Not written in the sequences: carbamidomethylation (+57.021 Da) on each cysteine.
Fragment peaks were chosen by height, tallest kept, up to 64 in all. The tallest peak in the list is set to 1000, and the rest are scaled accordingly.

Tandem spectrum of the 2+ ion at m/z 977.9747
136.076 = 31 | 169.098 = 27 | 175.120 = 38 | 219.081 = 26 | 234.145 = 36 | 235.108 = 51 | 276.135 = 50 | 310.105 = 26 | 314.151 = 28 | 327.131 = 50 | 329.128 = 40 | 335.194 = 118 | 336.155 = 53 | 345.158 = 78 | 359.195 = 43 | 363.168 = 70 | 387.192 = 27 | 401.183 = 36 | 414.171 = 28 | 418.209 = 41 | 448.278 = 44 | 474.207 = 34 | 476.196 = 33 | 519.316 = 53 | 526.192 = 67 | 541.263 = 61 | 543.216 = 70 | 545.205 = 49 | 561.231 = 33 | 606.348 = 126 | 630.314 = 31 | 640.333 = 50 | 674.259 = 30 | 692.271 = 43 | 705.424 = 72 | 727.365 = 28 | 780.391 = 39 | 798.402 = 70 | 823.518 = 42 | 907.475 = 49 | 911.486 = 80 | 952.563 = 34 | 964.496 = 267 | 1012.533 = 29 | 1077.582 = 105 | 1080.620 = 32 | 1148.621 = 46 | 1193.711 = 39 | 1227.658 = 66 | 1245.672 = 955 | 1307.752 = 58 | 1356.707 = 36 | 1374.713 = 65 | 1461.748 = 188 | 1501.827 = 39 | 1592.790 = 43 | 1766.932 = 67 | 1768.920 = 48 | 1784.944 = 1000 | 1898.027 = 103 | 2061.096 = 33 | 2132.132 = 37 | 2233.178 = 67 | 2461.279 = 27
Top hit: GAFSMSEPALGSDVSAITSK
Confidence: firm
PTMs: none
Chemical formula: C83H135N21O31S
Calculated mass: 1953.9354 Da
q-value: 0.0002
Protein: Acyl-CoA dehydrogenase (mmgC6, A0ABY3YV87)
Protein positions: 126-145
Peak annotations: internal PA 169.10, internal SM 219.08, y2 234.15, internal FS 235.11, b3 276.14, y3 335.19, b4-H2O 345.16, b4 363.17, y4 448.28, b5-H2O 476.20, y5 519.32, internal PALGSD 541.26, y6 606.35, b7-H2O 692.27, y9 907.48, y10 964.50, y11 1077.58, y12 1148.62, y13-H2O 1227.66, y13 1245.67, y14-H2O 1356.71, y14 1374.71, y15 1461.75, y16 1592.79

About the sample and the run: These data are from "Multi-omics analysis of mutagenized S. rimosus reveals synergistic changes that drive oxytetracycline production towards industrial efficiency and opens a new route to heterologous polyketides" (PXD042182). The sample under study is from Streptomyces rimosus subsp. rimosus. Sample conditions: material: cells. The proteins underwent trypsin digestion. Tandem mass spectra were obtained on Q Exactive HF. Fragment peaks have been charge-reduced to 1+ wherever their charge could be determined.